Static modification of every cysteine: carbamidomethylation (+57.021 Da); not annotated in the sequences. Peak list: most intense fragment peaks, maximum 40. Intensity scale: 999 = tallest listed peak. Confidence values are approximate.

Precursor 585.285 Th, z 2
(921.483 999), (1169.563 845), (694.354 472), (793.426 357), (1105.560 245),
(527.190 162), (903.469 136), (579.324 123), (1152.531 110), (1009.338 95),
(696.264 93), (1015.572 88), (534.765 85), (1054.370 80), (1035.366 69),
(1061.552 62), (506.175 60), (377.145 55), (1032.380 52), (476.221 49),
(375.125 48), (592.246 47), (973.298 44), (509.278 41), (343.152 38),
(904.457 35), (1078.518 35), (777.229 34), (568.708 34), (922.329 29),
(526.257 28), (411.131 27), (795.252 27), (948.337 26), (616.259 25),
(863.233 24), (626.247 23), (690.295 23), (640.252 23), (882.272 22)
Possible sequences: {"TM(ox)QVDAAVYR": "firm, 99%"}
Modified residues: oxidation on M2 | Chemical formula: C49H80N14O17S | Calculated mass: 1168.5547 Da | Backbone bonds with an ion: 5 of 9 | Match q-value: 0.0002 | Measured neutral mass: 1168.555 Da | Order not shown by the fragments: A6-R10
Matched peaks: 921.48: y8+ | 1169.56: precursor+ | 694.35: y6+ | 793.43: y7+ | 903.47: y8-H2O+ | 579.32: y5+ | 534.77: y9++ | 377.15: b3+ | 476.22: b4+ | 904.46: y8-NH3+ | 526.26: y9-NH3++

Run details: Taxon: Phytophthora nicotianae. Experimental condition: material: zoospore flagella membrane fraction; time: zoospore stage; medium: V8 liquid medium, then 2% water agar for 7 days, zoospores released in water; extract: membrane-enriched (Mem-PER), SDS-PAGE gel band in-gel tryptic digest. Digestion protease: trypsin. Instrument used: timsTOF Pro.